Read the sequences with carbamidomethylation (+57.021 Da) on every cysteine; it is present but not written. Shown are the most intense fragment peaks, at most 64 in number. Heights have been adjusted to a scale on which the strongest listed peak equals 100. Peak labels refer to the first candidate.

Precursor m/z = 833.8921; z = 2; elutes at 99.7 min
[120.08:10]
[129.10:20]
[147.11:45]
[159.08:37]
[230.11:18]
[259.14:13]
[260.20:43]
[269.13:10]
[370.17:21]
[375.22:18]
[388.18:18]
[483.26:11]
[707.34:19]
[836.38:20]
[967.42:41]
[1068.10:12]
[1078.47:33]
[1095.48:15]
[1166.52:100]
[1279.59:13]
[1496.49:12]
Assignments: 147.11 -> y1 +K, 260.20 -> y2 +I, 375.22 -> y3 +D, 707.34 -> y6 +NSM, 836.38 -> y7 +E, 967.42 -> y8 +M, 1095.48 -> y9 +Q, 1166.52 -> y10 +A, 1279.59 -> y11 +L, 159.08 -> b2 +TG, 388.18 -> b4 +TQ, 129.10 -> y1-H2O, 1078.47 -> y9-NH3, 370.17 -> b4-H2O, 483.26 -> b5-H2O, 230.11 -> internal TQ
Match: TGTQLAQMENSMDIK
ID confidence: 99%
Other possibilities: -
Mods: none; Explained intensity: 89%; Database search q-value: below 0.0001; Source protein: ABC transporter domain-containing protein (abcf-1, Q19554); Position in protein: 67-81; Protein's organism: Caenorhabditis elegans; Precursor neutral mass: 1665.770 Da; Order not shown by the fragments: T1-G2, T3-Q4, N10-M12

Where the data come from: Sample from Caenorhabditis elegans. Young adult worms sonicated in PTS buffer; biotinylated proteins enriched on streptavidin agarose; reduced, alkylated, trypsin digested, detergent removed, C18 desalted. Recorded for this sample: material: whole animals, neuronal proteins labelled by TurboID; genotype: pan-neuronal pkc-1(A160E) gain of function; pan-neuronal TurboID; time: young adult; extract: streptavidin-enriched proteins, total peptides. Protein digestion was performed with trypsin. Mass spectrometer: Q Exactive HF. Fragmentation method: HCD.